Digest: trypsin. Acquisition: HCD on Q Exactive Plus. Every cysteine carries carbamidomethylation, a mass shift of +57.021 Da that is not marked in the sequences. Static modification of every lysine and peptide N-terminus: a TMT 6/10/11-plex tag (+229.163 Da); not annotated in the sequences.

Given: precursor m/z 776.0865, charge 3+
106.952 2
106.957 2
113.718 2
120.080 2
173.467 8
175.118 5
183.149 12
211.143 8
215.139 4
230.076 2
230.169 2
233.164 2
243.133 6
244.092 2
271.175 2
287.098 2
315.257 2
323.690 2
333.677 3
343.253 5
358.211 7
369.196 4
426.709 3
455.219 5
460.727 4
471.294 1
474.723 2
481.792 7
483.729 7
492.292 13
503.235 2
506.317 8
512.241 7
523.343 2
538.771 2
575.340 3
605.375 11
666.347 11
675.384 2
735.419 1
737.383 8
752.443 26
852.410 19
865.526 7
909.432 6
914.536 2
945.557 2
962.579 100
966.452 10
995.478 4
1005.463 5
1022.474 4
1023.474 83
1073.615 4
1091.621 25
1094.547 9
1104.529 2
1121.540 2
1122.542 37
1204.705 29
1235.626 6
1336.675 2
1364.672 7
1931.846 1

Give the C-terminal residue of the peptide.
R, that is, arginine.

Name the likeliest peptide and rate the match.
#1 LYCADGGGVLEPIFIGFLR (0.99)

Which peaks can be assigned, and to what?
120.080 is F immonium, 175.118 is y(1), 183.149 is int(PI-CO), 211.143 is int(PI), 215.139 is int(LE-CO), 230.076 is int(DGG), 230.169 is intact tag, 243.133 is int(LE), 244.092 is int(ADG), 271.175 is y(2)-NH3, 287.098 is int(DGGG), 315.257 is a(1), 343.253 is b(1), 358.211 is int(PIF), 471.294 is int(PIFI), 481.792 is y(8)++, 492.292 is y(4), 506.317 is b(2), 605.375 is y(5), 666.347 is b(3), 675.384 is int(PIFIGF), 735.419 is y(6)-NH3, 737.383 is b(4), 752.443 is y(6), 852.410 is b(5), 865.526 is y(7), 909.432 is b(6), 945.557 is y(8)-NH3, 962.579 is y(8), 966.452 is b(7), 995.478 is a(8), 1005.463 is b(8)-H2O, 1023.474 is b(8), 1073.615 is y(9)-H2O, 1091.621 is y(9), 1094.547 is a(9), 1104.529 is b(9)-H2O, 1122.542 is b(9), 1204.705 is y(10), 1235.626 is b(10), 1336.675 is a(11), 1364.672 is b(11)

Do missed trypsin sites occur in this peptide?
Zero missed sites.

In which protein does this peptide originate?
Isoleucine--tRNA ligase, mitochondrial (CTHT_0073700, G0SHX4, Chaetomium thermophilum), residues 1172 to 1190.